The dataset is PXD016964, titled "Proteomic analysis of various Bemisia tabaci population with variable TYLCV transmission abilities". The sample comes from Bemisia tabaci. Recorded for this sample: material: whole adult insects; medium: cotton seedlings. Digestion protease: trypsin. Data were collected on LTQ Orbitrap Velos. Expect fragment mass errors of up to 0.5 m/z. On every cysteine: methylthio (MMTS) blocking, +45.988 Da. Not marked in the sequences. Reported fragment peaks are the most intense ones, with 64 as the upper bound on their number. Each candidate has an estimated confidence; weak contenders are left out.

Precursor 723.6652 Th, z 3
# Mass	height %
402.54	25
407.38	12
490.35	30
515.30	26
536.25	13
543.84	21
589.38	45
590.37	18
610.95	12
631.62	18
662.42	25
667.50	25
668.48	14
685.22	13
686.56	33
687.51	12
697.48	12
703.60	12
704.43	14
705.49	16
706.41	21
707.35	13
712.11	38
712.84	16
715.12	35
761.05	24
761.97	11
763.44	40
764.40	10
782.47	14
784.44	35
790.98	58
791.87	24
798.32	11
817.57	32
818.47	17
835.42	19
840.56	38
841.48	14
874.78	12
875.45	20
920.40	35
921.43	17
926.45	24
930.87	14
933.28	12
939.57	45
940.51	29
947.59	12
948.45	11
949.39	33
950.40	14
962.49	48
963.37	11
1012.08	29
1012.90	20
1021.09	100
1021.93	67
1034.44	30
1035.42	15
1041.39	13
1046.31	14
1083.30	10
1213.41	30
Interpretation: KYEDICPSTHNMDVPFVK (very high)
Molecular formula: C95H145N23O29S3
Calculated mass: 2167.9741 Da
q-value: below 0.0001
Measured neutral mass: 2167.974 Da
Order taken from the database: P7-T9, P15-F16, V17-K18
What each peak is: 1021.09: y17^2 | 790.98: b13^2 | 962.49: b16^2 | 589.38: y5 | 939.57: y16^2 | 840.56: b14^2 | 949.39: y8 | 686.56: y12^2 | 817.57: y14^2 | 490.35: y4 | 1012.08: b17^2 or y17-18^2 | 761.05: y13^2 | 543.84: y9^2 | 835.42: y7 | 590.37: y5 13C | 950.40: y8 13C | 704.43: y6 | 536.25: b4 | 610.95: b10^2 | 874.78: y15^2 | 798.32: b6 | 1083.30: b9